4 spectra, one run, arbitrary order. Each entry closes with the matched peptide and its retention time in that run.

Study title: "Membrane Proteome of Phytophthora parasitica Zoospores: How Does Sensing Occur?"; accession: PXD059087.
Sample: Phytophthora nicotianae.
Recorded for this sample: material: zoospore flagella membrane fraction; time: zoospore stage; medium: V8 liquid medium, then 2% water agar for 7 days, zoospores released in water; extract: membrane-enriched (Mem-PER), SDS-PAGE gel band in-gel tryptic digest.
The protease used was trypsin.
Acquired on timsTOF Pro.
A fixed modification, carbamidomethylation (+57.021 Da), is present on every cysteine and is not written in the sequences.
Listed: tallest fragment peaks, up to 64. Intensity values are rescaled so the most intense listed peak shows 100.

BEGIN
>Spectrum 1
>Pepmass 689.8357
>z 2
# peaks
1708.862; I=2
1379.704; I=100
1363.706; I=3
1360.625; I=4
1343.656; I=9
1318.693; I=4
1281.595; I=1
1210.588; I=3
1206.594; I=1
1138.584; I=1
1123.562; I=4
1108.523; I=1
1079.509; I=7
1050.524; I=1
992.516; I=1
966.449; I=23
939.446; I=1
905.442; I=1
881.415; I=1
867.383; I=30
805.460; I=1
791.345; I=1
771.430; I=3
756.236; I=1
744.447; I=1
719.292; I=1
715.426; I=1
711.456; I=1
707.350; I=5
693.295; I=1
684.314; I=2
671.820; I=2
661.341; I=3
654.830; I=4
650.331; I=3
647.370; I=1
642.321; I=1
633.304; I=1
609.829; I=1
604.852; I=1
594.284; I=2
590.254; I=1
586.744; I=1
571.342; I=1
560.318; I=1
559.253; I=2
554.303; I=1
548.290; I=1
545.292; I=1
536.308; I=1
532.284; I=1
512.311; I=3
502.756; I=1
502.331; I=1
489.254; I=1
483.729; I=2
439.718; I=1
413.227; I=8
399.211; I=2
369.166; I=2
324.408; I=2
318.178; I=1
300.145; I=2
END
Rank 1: PAMIVCGGSAYPR (near certain, 99%)
Explained peaks:
ion	m/z
y6	650.331
y7	707.350
y8	867.383
y9	966.449
y9 2+	483.729
y11	1210.588
y12	1281.595
b4	413.227
y4-NH3	489.254
y6-NH3	633.304
Recorded at 20.3 min

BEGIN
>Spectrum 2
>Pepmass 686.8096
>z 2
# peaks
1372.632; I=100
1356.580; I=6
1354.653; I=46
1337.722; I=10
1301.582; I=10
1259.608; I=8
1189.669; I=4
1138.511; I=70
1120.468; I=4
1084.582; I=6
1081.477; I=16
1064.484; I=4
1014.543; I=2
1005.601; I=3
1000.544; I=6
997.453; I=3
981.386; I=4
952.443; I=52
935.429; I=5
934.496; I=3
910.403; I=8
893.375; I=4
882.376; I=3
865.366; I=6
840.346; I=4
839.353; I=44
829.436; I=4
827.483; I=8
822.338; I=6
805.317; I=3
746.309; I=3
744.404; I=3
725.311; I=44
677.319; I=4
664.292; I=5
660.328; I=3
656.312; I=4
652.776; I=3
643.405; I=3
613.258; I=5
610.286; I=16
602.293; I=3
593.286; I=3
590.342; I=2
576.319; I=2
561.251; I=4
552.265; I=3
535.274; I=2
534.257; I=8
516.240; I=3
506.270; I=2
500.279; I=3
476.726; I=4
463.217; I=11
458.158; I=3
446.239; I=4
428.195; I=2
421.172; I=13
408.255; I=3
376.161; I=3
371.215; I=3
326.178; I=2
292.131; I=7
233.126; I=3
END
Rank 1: AYGELNN[+0.9840]FSNDK (near certain, 98%)
Explained peaks:
ion	m/z
y4	463.217
y5	610.286
y6	725.311
y7	839.353
y8	952.443
y8 2+	476.726
y9	1081.477
y10	1138.511
y11	1301.582
b3	292.131
b4	421.172
b5	534.257
b8	910.403
y7-NH3	822.338
y8-NH3	935.429
y10-NH3 2+	561.251
b5-H2O	516.240
b7-NH3	746.309
b8-NH3	893.375
Recorded at 21.3 min

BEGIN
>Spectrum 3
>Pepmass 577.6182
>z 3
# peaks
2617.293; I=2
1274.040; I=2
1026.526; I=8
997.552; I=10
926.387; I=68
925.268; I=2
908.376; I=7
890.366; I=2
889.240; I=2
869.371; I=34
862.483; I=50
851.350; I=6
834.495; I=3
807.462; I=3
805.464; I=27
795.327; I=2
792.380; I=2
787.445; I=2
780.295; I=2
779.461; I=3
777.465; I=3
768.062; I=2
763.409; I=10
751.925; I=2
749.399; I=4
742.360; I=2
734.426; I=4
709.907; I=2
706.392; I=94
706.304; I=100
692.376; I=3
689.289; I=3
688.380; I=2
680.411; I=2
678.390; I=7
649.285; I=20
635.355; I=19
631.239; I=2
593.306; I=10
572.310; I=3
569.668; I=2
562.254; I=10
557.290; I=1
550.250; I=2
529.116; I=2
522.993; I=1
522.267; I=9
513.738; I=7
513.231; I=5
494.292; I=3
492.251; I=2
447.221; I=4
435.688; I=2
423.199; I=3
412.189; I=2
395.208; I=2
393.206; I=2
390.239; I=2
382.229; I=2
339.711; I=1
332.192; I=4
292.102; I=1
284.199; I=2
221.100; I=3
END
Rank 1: LDHGVLAVGYGSDN[+0.9840]GQK (very likely, 95%)
Explained peaks:
ion	m/z
y3	332.192
y4	447.221
y5	562.254
y6	649.285
y7	706.304
y8	869.371
y9	926.387
y10 2+	513.231
b4	423.199
b5	522.267
b6	635.355
b7	706.392
b8	805.464
b9	862.483
y7-NH3	689.289
y8-H2O	851.350
y9-H2O	908.376
b7-H2O	688.380
b8-H2O	787.445
a4	395.208
a8	777.465
int VLA	284.199
Recorded at 19.8 min

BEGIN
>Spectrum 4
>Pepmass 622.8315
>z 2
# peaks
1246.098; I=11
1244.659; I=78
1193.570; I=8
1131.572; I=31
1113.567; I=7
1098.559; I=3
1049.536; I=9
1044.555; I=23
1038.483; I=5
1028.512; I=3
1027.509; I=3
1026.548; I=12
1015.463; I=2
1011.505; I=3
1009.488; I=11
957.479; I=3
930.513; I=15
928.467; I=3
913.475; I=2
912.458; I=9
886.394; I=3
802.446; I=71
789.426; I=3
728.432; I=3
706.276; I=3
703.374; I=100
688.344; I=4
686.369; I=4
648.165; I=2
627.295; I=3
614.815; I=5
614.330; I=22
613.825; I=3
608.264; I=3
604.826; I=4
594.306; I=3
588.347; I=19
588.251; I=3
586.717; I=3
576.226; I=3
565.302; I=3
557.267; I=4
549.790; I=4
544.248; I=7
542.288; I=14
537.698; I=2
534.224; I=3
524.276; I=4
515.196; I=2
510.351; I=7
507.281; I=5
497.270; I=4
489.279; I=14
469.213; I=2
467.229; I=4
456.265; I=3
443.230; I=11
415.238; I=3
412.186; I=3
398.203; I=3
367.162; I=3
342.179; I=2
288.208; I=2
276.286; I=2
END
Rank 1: ISNQVDVSNLR (near certain, 99%)
Explained peaks:
ion	m/z
y2	288.208
y4	489.279
y5	588.347
y6	703.374
y7	802.446
y8	930.513
y9	1044.555
y10	1131.572
b4	443.230
b5	542.288
b9	957.479
y8-NH3	913.475
y9-H2O	1026.548
y9-NH3	1027.509
y10-H2O	1113.567
b5-H2O	524.276
precursor-H2O 2+	613.825
precursor-NH3 2+	614.330
precursor	1244.659
int NQV	342.179
y9-NH3 13C	1028.512
Recorded at 17.6 min